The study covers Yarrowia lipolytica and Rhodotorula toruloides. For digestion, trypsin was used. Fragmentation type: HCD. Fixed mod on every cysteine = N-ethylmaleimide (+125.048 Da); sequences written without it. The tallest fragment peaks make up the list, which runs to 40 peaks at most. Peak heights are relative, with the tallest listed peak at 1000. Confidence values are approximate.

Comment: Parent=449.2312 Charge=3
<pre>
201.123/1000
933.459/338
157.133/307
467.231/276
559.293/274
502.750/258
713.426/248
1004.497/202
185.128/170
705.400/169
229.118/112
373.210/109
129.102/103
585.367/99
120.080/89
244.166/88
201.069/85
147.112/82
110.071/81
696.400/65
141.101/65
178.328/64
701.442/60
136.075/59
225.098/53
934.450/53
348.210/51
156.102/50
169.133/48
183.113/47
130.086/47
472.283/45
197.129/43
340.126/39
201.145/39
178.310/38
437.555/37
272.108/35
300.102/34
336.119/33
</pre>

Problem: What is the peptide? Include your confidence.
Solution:
* DIIACGFKPEK - 99%

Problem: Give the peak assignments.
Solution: 147.112 (y1), 373.210 (y3), 705.400 (y6), 933.459 (y7), 467.231 (y7++), 1004.497 (y8), 502.750 (y8++), 559.293 (y9++), 229.118 (b2), 129.102 (y1-H2O), 130.086 (y1-NH3), 201.123 (a2), 157.133 (int. IA-CO), 185.128 (int. IA), 272.108 (int. AC-CO), 300.102 (int. AC), 120.080 (imm. F)

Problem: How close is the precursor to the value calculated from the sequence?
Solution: By calculation the m/z is 449.2322, which means an error of -2.2 ppm.

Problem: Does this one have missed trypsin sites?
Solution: Count: 0.

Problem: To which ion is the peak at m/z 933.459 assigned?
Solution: m/z 933.459 is assigned as y7, that is, the last 7 residues (CGFKPEK), charge 1+.

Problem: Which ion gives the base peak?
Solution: For m/z 201.123, the assignment is a2: the first 2 residues (DI), charge 1+, minus CO.